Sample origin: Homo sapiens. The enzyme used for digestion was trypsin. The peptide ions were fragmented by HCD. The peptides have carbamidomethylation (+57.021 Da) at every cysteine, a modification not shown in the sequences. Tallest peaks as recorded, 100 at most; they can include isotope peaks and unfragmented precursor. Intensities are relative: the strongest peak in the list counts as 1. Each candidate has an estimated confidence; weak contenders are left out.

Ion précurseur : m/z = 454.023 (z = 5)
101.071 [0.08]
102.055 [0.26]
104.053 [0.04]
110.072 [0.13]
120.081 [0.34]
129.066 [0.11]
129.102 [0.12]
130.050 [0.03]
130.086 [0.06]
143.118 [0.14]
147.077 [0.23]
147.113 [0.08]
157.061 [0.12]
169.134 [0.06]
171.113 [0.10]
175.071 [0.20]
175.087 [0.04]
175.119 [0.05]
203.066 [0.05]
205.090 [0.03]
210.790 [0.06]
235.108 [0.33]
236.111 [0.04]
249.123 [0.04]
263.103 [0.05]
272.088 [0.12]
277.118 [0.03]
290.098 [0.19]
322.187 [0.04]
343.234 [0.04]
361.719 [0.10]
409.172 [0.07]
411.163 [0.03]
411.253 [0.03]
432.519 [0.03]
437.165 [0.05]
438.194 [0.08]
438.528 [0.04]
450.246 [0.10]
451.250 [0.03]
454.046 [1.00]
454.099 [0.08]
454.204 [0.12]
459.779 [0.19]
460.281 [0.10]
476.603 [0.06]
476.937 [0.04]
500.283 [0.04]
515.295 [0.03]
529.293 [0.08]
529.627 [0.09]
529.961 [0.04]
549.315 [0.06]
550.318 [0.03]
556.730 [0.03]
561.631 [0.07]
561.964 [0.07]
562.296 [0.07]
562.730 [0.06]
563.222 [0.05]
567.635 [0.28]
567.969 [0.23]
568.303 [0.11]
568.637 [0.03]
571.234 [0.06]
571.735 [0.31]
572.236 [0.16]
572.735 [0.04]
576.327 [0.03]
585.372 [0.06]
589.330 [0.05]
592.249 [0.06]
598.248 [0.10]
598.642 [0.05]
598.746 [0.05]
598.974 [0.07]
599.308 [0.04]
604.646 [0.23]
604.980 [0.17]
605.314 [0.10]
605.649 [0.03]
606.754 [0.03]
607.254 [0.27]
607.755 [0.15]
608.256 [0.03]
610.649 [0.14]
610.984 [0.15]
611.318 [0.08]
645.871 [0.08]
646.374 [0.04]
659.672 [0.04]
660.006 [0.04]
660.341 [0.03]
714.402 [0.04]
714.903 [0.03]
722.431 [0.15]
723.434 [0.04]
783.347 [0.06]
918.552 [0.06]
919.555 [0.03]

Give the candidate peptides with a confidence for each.
SSDFEDSAHLMQPVHNKPVK
Chance of being right: 99%

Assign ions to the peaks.
Q immonium (101.071) | E immonium (102.055) | M immonium (104.053) | H immonium (110.072) | F immonium (120.081) | y1-H2O (129.102) | y1-NH3 (130.086) | a2 (147.077) | y1 (147.113) | b2-H2O (157.061) | b2 (175.071) | internal-SD (203.066) | internal-DF-CO (235.108) | internal-DF-CO 13C (236.111) | internal-FE-CO (249.123) | internal-DF (263.103) | b3-H2O (272.088) | internal-FE (277.118) | b3 (290.098) | internal-AHL (322.187) | y3 (343.234) | y6++ (361.719) | a4 (409.172) | internal-DSAH (411.163) | y7++ (411.253) | b4 (437.165) | y8++ (459.779) | y8++ 13C (460.281) | y12+++ (476.603) | y12+++ 13C (476.937) | y13+++ (500.283) | y9-NH3++ (515.295) | y14+++ (529.293) | y14+++ 13C (529.627) | y14+++ 13C2 (529.961) | y15+++ (567.635) | y15+++ 13C (567.969) | y15+++ 13C2 (568.303) | y15+++ 13C3 (568.637) | internal-PVHNK (576.327) | y5 (585.372) | y10++ (589.330) | y16+++ (610.649) | y16+++ 13C (610.984) | y16+++ 13C2 (611.318) | y11++ (645.871) | y11++ 13C (646.374) | y17+++ (659.672) | y17+++ 13C (660.006) | y17+++ 13C2 (660.341) | y12++ (714.402) | y12++ 13C (714.903) | y6 (722.431) | y6 13C (723.434) | y8 (918.552) | y8 13C (919.555)

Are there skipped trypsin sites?
No site was missed.

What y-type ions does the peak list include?
y1, y3, y5, y6, y7, y8, y10, y11, y12, y13, y14, y15, y16 and y17.

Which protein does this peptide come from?
RNA/RNP complex-1-interacting phosphatase (DUSP11, O75319), residues 215 to 234.

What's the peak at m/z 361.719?
The peak at m/z 361.719 belongs to y6++, i.e. the last 6 residues (HNKPVK), charge 2+.